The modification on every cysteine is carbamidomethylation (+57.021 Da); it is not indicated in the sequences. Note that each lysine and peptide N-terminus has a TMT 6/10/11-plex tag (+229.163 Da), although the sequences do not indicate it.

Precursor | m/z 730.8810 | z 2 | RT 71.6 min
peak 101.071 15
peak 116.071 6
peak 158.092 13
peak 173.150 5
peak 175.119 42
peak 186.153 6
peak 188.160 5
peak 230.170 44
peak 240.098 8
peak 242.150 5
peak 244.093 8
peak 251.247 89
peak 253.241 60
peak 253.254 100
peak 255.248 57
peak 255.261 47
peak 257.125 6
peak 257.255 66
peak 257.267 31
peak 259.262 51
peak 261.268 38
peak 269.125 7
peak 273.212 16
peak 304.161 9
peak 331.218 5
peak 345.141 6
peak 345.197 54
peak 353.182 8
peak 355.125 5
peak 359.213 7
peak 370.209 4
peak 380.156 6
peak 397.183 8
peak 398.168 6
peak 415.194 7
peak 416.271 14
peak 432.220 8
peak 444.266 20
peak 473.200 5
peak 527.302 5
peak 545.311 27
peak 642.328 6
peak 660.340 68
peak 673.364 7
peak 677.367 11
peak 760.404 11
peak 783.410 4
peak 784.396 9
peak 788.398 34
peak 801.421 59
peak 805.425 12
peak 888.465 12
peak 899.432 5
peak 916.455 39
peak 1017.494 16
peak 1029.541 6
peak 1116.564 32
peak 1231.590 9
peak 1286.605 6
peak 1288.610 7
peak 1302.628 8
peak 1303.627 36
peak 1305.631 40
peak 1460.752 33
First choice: DVTDQQLQER (99%)
Molecular formula: C57[13C]4H102N17[15N]O23
Calculated monoisotopic mass: 1459.7470 Da
Cleavages seen: 9 of 9
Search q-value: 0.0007
Taxon: Mytilus galloprovincialis
Measured neutral mass: 1459.747 Da
Stretches of unproven order: none
Labelled peaks:
peak 101.071 15 = immonium Q
peak 116.071 6 = none
peak 158.092 13 = y1-NH3+
peak 173.150 5 = none
peak 175.119 42 = y1+
peak 186.153 6 = none
peak 188.160 5 = none
peak 230.170 44 = intact tag
peak 240.098 8 = none
peak 242.150 5 = none
peak 244.093 8 = none
peak 251.247 89 = none
peak 253.241 60 = none
peak 253.254 100 = none
peak 255.248 57 = none
peak 255.261 47 = none
peak 257.125 6 = none
peak 257.255 66 = none
peak 257.267 31 = none
peak 259.262 51 = none
peak 261.268 38 = none
peak 269.125 7 = none
peak 273.212 16 = none
peak 304.161 9 = y2+
peak 331.218 5 = none
peak 345.141 6 = internal TDQ
peak 345.197 54 = b1+
peak 353.182 8 = none
peak 355.125 5 = none
peak 359.213 7 = none
peak 370.209 4 = internal QQL
peak 380.156 6 = none
peak 397.183 8 = none
peak 398.168 6 = none
peak 415.194 7 = y3-NH3+
peak 416.271 14 = a2+
peak 432.220 8 = y3+
peak 444.266 20 = b2+
peak 473.200 5 = internal TDQQ
peak 527.302 5 = b3-H2O+
peak 545.311 27 = b3+
peak 642.328 6 = b4-H2O+
peak 660.340 68 = b4+
peak 673.364 7 = y5+
peak 677.367 11 = none
peak 760.404 11 = a5+
peak 783.410 4 = y6-H2O+
peak 784.396 9 = y6-NH3+
peak 788.398 34 = b5+
peak 801.421 59 = y6+
peak 805.425 12 = none
peak 888.465 12 = a6+
peak 899.432 5 = b6-NH3+
peak 916.455 39 = b6+
peak 1017.494 16 = y8+
peak 1029.541 6 = b7+
peak 1116.564 32 = y9+
peak 1231.590 9 = none
peak 1286.605 6 = none
peak 1288.610 7 = none
peak 1302.628 8 = none
peak 1303.627 36 = none
peak 1305.631 40 = none
peak 1460.752 33 = parent+

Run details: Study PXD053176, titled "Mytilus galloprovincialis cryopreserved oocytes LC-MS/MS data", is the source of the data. The sample is from Mytilus galloprovincialis. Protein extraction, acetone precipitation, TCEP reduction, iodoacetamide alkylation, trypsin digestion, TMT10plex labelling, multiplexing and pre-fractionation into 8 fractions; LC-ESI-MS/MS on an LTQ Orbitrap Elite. Experimental condition: material: oocytes; multiplexed conditions: seawater control, DMSO 1.5 M, ethylene glycol 1.5 M, each cryoprotectant with flash freezing or monitored slow freezing; fraction: 1. The protease here was trypsin. MS instrument: LTQ Orbitrap Elite.